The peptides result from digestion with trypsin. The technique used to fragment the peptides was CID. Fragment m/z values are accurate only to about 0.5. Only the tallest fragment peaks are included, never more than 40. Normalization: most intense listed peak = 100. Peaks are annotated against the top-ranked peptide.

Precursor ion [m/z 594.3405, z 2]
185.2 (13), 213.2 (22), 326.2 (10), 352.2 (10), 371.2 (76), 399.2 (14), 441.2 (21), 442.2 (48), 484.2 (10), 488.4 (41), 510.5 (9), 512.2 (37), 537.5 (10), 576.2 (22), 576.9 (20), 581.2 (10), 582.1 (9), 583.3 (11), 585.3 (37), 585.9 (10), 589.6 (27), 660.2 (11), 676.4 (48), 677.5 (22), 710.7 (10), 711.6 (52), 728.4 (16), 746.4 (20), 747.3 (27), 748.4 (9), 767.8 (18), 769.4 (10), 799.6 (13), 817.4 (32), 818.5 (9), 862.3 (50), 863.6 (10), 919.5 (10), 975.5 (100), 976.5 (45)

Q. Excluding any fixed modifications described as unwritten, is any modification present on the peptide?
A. No modification to report.

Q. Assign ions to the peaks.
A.
- 371.2: y3 +PVR
- 442.2: y4 +A
- 676.4: y6 +SF
- 747.3: y7 +A
- 862.3: y8 +D
- 975.5: y9 +L
- 488.4: y9²⁺
- 213.2: b2 +IV
- 326.2: b3 +L
- 441.2: b4 +D
- 512.2: b5 +A
- 746.4: b7 +SF
- 817.4: b8 +A
- 581.2: b6-H2O
- 728.4: b7-H2O
- 185.2: a2
- 585.3: p-H2O²⁺
- 677.5: y6 M+1
- 748.4: y7 M+1
- 818.5: b8 M+1
- 976.5: y9 M+1

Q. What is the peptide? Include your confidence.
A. IVLDASFAPVR (99%)

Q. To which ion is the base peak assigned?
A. Assignment for m/z 975.5: y9, i.e. the last 9 residues (LDASFAPVR), charge 1+.

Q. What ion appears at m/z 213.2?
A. That's b2 at m/z 213.2, in other words the first 2 residues (IV), charge 1+.

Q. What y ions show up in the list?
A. y3, y4, y6, y7, y8 and y9.